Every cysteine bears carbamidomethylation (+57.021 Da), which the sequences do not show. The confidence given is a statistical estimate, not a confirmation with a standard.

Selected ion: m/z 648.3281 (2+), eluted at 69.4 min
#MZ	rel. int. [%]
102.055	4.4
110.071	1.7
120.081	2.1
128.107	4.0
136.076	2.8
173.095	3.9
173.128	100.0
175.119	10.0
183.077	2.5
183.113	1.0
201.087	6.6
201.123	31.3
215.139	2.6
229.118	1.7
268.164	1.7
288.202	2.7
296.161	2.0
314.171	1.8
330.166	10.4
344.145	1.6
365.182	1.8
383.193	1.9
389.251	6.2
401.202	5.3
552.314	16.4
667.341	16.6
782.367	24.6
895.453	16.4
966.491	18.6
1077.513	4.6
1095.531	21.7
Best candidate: SIEALDDYTIR (very high, 99%)
Formula: C56H90N14O21; Calculated monoisotopic mass: 1294.6405 Da; Mass error: +0.9 ppm; Matched intensity: 95%; Bond coverage: 9 of 10; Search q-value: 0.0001; Precursor neutral mass: 1294.642 Da
Fragment assignments: 173.13 [a2]; 201.12 [b2]; 782.37 [y6]; 1095.53 [y9]; 966.49 [y8]; 667.34 [y5]; 895.45 [y7]; 552.31 [y4]; 330.17 [b3]; 175.12 [y1]; 201.09 [int. EA]; 389.25 [y3]; 401.20 [b4]; 1077.51 [y9-H2O]; 102.06 [imm. E]; 136.08 [imm. Y]; 288.20 [y2]; 215.14 [int. TI]; 183.08 [int. EA-H2O]; 296.16 [int. IEA-H2O]; 383.19 [b4-H2O]; 314.17 [int. IEA]; 229.12 [int. LD]; 344.15 [int. LDD]; 183.11 [b2-H2O]

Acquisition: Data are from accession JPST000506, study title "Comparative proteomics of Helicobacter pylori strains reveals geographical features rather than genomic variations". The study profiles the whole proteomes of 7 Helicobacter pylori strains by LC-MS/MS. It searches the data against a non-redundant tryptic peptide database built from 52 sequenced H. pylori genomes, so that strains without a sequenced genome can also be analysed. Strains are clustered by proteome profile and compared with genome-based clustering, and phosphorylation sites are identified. Conditions of this sample: organism: Helicobacter pylori. Enzyme: trypsin.